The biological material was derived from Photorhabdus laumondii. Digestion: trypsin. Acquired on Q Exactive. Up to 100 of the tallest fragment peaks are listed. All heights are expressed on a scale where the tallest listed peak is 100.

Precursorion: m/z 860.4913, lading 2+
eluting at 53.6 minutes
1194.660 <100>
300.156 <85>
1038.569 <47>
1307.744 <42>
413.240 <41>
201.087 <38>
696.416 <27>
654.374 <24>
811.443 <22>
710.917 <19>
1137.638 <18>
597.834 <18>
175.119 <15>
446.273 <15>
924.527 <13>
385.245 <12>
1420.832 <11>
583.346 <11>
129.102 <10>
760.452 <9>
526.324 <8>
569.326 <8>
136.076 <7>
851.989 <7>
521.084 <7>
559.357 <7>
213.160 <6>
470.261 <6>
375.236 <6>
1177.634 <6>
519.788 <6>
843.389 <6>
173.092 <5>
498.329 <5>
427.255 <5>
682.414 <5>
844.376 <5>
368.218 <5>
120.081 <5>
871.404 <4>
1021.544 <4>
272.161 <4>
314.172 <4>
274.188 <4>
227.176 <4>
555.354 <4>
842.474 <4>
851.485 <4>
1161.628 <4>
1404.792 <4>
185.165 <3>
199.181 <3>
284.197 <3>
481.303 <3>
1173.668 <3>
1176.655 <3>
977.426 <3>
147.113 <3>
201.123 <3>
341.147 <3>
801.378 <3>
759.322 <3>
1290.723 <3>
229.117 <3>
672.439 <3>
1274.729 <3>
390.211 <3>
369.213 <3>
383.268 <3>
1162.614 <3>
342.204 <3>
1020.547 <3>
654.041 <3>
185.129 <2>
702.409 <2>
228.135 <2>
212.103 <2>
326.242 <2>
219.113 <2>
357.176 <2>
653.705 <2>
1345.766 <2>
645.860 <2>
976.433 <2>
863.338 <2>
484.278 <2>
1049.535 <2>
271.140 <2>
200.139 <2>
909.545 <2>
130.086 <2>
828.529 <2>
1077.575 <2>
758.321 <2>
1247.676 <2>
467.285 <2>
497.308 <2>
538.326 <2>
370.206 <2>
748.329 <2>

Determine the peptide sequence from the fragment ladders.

Precursor neutral mass is 1718.968 Da (m/z 860.4913, charge state 2+).

y fragments, read from the C-terminus, starting with one water and one proton (19.018):
y1 175.119: +156.101 = R
y2 274.188: +99.069 = V
y3 375.236: +101.048 = T
y4 446.273: +71.037 = A
y5 559.357: +113.084 = L/I
y6 696.416: +137.059 = H
y7 811.443: +115.027 = D
y8 924.527: +113.084 = L/I
y9 1038.569: +114.042 = N
y10 1137.638: +99.069 = V
y11 1194.660: +57.022 = G
y12 1307.744: +113.084 = L/I
y13 1420.832: +113.088 = L/I
From the final y ion to the full peptide (MH+): 299.14 = an open gap

Series: b; read from: N-terminus; start: a proton (1.007):
b2 201.087: +200.080 = a gap that may be A + E (this step gives no order)
b3 300.156: +99.069 = V
b4 413.240: +113.084 = L/I
b5 526.324: +113.084 = L/I
b6 583.346: +57.022 = G
b7 682.414: +99.068 = V
b9 909.545: +227.131 = a gap that may be A + R, or L/I + N, or Q + V (this step gives no order)
b11 1161.628: +252.083 = a gap that may be D + H (this step gives no order)

The steps fix {200.080}VLLGVNLDHLATVR, where a mass stands for residues that they leave open. Mass does not tell L from I, so L stands for either.

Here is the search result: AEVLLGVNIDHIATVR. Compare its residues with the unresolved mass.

The gap of 200.080 is AE, calculated 200.080.
The peptide's calculated mass is 1718.968 Da.

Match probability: 99%
Peaks accounted for:
173.092 a2
175.119 y1
185.129 int IA
185.165 int VL-CO
199.181 int LL-CO
200.139 int NI-CO
201.087 b2
201.123 int TV
213.160 int VL
227.176 int LL
228.135 int NI
229.117 int EV
271.140 int GVN
272.161 a3
274.188 y2
284.197 int LLG
300.156 b3
326.242 int VLL
342.204 int EVL
375.236 y3
383.268 int VLLG
385.245 a4
413.240 b4
446.273 y4
498.329 a5
519.788 y9++
526.324 b5
555.354 a6
559.357 y5
569.326 y10++
583.346 b6
597.834 y11++
645.860 y12-NH3++
654.374 y12++
682.414 b7
696.416 y6
702.409 y13-NH3++
710.917 y13++
760.452 y14++
811.443 y7
851.485 precursor-H2O++
851.989 precursor-H2O++ M+1
909.545 b9
924.527 y8
1021.544 y9-NH3
1038.569 y9
1137.638 y10
1161.628 b11
1162.614 b11 M+1
1176.655 y11-H2O
1177.634 y11-NH3
1194.660 y11
1290.723 y12-NH3
1307.744 y12
1420.832 y13